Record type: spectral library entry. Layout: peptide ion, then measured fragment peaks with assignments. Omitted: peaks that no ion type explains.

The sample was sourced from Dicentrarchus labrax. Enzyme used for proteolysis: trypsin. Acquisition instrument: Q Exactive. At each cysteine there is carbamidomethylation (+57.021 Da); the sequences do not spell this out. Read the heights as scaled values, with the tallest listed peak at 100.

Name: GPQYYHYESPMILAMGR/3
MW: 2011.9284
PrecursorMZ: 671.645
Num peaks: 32
155.082 10 b2
158.092 6 y1-NH3
175.119 18 y1
201.105 13 internal PM-CO
215.113 7 y2-NH3
226.118 8 internal PQ
229.100 18 internal PM
232.140 8 y2
260.106 20 internal AMG
283.140 10 b3
301.130 14 internal YH
342.184 6 internal PMI
346.154 6 y3-NH3
363.181 20 y3
373.189 18 internal LAMG
434.218 74 y4
464.193 10 internal YYH
547.302 100 y5
611.762 6 b10^2
660.385 54 y6
746.324 8 b6
791.425 23 y7
888.479 22 y8
909.388 7 b7
975.512 9 y9
1038.430 10 b8
1104.549 13 y10
1107.446 10 b9-H2O
1125.465 15 b9
1267.624 10 y11
1353.555 16 b11
1354.563 17 b11 13C
How sure: strong, 90%

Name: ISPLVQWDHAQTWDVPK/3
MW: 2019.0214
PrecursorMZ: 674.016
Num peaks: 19
147.113 32 y1
159.092 16 Imm-W
173.129 41 a2
183.113 8 b2-H2O
201.123 25 b2
226.155 17 y2-H2O
244.166 100 y2
298.176 8 b3
310.212 8 internal PLV
341.220 6 internal LVQ
343.233 16 y3
438.271 6 internal PLVQ
745.384 6 y6
747.347 6 y12-NH3^2
805.389 7 y13^2
873.446 8 y7
944.479 7 y8
1081.543 6 y9
1382.645 9 y11
How sure: very strong, 99%

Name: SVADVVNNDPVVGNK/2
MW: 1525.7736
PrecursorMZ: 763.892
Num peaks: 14
129.102 44 y1-H2O
147.113 30 y1
159.113 100 a2
187.108 79 b2
258.144 39 b3
261.156 17 y2
318.177 73 y3
355.160 27 b4-H2O
373.171 48 b4
417.244 34 y4
454.229 24 b5-H2O
613.367 68 y6
956.478 42 y9
1055.543 42 y10
How sure: very strong, 99%